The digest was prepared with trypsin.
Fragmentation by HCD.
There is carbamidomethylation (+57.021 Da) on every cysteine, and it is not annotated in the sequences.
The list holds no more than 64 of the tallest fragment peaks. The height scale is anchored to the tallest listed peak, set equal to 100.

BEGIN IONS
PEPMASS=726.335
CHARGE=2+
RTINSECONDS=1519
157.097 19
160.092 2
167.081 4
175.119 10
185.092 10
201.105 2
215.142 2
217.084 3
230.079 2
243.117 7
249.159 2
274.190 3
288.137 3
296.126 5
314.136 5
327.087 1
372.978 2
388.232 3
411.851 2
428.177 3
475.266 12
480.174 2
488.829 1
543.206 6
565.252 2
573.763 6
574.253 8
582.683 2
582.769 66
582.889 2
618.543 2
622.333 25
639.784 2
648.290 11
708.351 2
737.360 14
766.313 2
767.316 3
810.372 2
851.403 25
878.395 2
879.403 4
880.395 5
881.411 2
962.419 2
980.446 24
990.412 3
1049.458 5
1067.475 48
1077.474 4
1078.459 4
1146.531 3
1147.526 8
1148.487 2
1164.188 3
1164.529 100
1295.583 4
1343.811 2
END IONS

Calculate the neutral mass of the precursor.
Neutral mass: 1450.655 Da; formula: (m/z − 1.00728) × 2.

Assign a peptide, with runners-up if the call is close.
GVMPSENDFSNVR [very strong, 99%]

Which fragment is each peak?
- 157.097: b(2)
- 167.081: int. PS-H2O
- 175.119: y(1)
- 185.092: int. PS
- 217.084: int. SE
- 230.079: int. ND
- 274.190: y(2)
- 288.137: b(3)
- 296.126: int. PSE-H2O
- 314.136: int. PSE
- 388.232: y(3)
- 428.177: int. PSEN
- 475.266: y(4)
- 543.206: int. PSEND
- 573.763: y(10)-H2O^2
- 574.253: y(10)-NH3^2
- 582.769: y(10)^2
- 622.333: y(5)
- 639.784: y(11)-NH3^2
- 648.290: y(11)^2
- 737.360: y(6)
- 851.403: y(7)
- 980.446: y(8)
- 1049.458: y(9)-H2O
- 1067.475: y(9)
- 1146.531: y(10)-H2O
- 1164.529: y(10)
- 1295.583: y(11)